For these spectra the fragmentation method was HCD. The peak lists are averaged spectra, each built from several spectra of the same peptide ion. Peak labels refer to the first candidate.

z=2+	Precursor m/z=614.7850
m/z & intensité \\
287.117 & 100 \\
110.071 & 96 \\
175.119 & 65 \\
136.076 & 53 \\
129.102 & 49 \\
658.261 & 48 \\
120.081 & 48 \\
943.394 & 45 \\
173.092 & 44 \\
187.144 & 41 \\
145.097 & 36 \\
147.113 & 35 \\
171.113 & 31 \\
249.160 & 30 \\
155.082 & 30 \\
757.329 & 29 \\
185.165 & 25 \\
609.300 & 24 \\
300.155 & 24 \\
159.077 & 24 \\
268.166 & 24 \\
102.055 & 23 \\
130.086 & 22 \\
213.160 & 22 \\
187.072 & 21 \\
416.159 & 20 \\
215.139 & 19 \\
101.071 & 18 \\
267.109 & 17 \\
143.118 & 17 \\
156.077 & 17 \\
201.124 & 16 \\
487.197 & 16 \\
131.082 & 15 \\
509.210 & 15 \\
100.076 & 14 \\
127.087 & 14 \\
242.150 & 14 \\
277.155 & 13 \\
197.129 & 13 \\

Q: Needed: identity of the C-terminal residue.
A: Methionine (M).

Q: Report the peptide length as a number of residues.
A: Residue count: 12.

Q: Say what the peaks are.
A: 287.117 -> y2 +HM | 416.159 -> y3 +E | 487.197 -> y4 +A | 658.261 -> y6 +GN | 757.329 -> y7 +V | 943.394 -> y9 +GE | 173.092 -> b2 +AT | 155.082 -> b2-H2O | 268.166 -> b3-H2O | 145.097 -> a2 | 300.155 -> internal LGE | 102.055 -> imm E | 110.071 -> imm H

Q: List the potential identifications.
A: ATLGEVGNAEHM
Confidence: 0.99